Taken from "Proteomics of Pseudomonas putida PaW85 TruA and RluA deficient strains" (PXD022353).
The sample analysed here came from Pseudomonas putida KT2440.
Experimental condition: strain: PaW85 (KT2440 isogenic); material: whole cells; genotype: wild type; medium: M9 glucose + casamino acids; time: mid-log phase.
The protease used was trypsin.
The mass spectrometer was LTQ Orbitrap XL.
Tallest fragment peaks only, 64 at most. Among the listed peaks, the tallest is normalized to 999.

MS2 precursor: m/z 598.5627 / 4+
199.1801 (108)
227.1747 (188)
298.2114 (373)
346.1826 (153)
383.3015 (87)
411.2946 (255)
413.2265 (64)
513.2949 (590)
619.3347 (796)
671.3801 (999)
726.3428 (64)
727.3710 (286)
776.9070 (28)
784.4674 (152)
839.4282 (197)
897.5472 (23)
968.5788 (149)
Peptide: KFEFSSLVTDPDIRVPVDGNR 0.90
PTMs: none; Chemical formula: C106H167N29O34; Calculated mass: 2390.2230 Da; Precursor mass error: -0.6 ppm; Backbone bonds with an ion: 6 of 20; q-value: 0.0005; From protein: Helicase HerA central domain-containing protein (PP_4448, Q88EL4); Protein positions: 119-139; Protein's organism: Pseudomonas putida; Residues whose order the peaks leave open: K1-S6, T9-D10, P11-D12, I13-D18, G19-R21
Explained peaks: 346.1826 y3 | 413.2265 y11³⁺ | 513.2949 y9²⁺ | 619.3347 y11²⁺ | 726.3428 b6 | 727.3710 y13²⁺ | 776.9070 y14²⁺ | 839.4282 b7
Probable second peptide in the scan: LLALLPASGLAR (2+, m/z 597.88): 227.1747 b2 | 298.2114 b3 | 411.2946 b4 | 671.3801 y7 | 784.4674 y8 | 897.5472 y9